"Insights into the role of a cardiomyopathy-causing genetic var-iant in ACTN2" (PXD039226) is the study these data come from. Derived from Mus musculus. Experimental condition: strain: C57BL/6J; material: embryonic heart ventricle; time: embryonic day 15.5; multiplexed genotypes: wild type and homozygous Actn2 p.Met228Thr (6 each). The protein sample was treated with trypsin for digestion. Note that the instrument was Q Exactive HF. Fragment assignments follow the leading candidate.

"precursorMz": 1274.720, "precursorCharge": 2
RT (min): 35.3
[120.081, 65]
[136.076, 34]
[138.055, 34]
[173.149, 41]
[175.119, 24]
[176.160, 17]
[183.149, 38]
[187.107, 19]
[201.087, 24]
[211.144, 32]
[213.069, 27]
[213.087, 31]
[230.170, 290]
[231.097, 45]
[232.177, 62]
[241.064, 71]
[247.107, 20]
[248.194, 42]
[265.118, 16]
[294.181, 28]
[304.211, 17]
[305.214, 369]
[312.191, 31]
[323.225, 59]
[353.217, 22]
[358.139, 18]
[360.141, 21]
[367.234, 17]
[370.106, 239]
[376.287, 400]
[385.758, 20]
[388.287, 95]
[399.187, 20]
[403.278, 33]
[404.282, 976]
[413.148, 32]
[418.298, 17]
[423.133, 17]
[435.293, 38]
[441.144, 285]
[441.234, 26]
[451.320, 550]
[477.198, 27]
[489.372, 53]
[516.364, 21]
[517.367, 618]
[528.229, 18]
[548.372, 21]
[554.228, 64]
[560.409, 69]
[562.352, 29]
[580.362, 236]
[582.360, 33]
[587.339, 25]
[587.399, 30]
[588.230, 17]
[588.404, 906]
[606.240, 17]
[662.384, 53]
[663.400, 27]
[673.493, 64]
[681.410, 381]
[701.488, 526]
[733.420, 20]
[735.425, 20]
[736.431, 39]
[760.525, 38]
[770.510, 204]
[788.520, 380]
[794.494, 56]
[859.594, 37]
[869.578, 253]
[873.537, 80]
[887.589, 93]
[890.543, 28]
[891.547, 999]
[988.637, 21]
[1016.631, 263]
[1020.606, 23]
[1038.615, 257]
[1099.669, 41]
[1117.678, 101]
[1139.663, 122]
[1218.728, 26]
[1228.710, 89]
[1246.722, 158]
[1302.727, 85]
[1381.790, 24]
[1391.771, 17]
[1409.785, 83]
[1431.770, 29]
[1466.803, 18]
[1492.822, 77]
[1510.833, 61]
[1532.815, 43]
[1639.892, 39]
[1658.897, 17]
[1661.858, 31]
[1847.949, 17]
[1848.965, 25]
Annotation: y1 +K[TMTpro] (451.320), y2 +E (580.362), y3 +T (681.410), y4 +L (794.494), y5 +P (891.547), y6 +F (1038.615), y7 +T (1139.663), y8 +Y (1302.727), y9 +E (1431.770), y10 +T (1532.815), y11 +E (1661.858), y13 +SV (1847.949), b1 +[TMTpro]-V (404.282), b2 +L (517.367), b3 +A (588.404), b4 +L (701.488), b5 +S (788.520), b6 +V (887.589), b7 +E (1016.631), b8 +T (1117.678), b9 +E (1246.722), b10 +Y (1409.785), b11 +T (1510.833), y2-H2O (562.352), y3-H2O (663.400), y5-H2O (873.537), y6-H2O (1020.606), b5-H2O (770.510), b6-H2O (869.578), b8-H2O (1099.669), b9-H2O (1228.710), b10-H2O (1391.771), b11-H2O (1492.822), b12-H2O (1639.892), a1 (376.287), a2 (489.372), a3 (560.409), a4 (673.493), a5 (760.525), a6 (859.594), a7 (988.637), a9 (1218.728), a10 (1381.790), int PL-CO (183.149), int SV (187.107), int PL (211.144), int ET-H2O (213.087), int ET (231.097), int YT-H2O (247.107), int YT (265.118), int PLT-H2O (294.181), int PLT (312.191), int ETE (360.141), int PLTE (441.234), immonium F (120.081), immonium Y (136.076), intact tag (305.214), y13 iso1 (1848.965)
Best match: [TMTpro]-VLALSVETEYTFPLTEK[TMTpro] (99%)
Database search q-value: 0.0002
Protein: Large ribosomal subunit protein uL10 (Rplp0, P14869)
Residues: 248-264
Order taken from the database: none